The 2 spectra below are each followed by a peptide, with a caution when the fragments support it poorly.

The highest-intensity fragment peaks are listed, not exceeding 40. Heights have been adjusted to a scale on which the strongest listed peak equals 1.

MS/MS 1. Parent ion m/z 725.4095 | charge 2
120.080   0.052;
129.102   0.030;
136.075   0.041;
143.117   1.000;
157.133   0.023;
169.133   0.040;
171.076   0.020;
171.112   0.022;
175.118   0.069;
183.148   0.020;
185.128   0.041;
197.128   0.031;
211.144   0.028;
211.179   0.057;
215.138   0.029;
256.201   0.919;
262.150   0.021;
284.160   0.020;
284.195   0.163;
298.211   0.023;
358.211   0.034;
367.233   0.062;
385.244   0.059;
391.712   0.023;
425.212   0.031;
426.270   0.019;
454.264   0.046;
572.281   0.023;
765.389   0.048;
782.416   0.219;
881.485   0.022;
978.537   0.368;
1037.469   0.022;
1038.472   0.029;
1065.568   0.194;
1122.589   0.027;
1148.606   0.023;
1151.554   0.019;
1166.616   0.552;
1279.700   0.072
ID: (+57.02)-LLTSPVPLFYSR - 80%
Fragment assignments: 120.080 imm. F; 136.075 imm. Y; 143.117 a1; 169.133 internal-PV-CO; 171.112 b1; 175.118 y1; 183.148 internal-PL-CO; 197.128 internal-PV; 211.144 internal-PL; 215.138 internal-LT; 256.201 a2; 262.150 y2; 284.160 internal-SPV; 284.195 b2; 358.211 internal-PLF; 367.233 b3-H2O; 385.244 b3; 391.712 y6(2+); 425.212 y3; 454.264 b4-H2O; 572.281 y4; 765.389 y6-NH3; 782.416 y6; 881.485 y7; 978.537 y8; 1065.568 y9; 1148.606 y10-H2O; 1166.616 y10; 1279.700 y11

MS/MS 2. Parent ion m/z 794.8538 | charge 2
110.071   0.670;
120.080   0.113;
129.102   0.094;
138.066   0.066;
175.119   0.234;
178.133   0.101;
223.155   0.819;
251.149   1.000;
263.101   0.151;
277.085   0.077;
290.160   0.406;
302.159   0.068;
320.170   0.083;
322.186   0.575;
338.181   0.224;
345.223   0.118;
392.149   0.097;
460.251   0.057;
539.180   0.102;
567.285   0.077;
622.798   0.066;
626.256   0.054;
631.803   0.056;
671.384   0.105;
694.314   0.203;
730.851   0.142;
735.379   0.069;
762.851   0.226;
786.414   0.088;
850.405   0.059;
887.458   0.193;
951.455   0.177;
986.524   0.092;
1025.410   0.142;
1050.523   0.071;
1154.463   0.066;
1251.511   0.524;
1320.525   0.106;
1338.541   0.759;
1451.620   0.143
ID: HLSPESEDEQDFR - 90%
Fragment assignments: 110.071 imm. H; 120.080 imm. F; 175.119 y1; 223.155 a2; 251.149 b2; 263.101 internal-DF; 320.170 b3-H2O; 322.186 y2; 338.181 b3; 626.256 y10(2+); 694.314 y5; 1025.410 y8; 1154.463 y9; 1251.511 y10; 1320.525 y11-H2O; 1338.541 y11; 1451.620 y12

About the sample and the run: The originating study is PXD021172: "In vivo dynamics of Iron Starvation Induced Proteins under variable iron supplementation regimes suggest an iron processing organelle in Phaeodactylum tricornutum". Biological source: Phaeodactylum tricornutum. The study follows the in vivo localisation of fluorescently tagged iron starvation induced proteins in the diatom Phaeodactylum tricornutum under different iron sources and iron status. A global proteomic analysis compared iron-deficient cells with iron-deficient cells exposed to the siderophore-analogue gallium-desferrichrome (Ga(III)-DFCH) to identify cellular responses to siderophores. The digesting enzyme was trypsin. The instrument was Q Exactive Plus.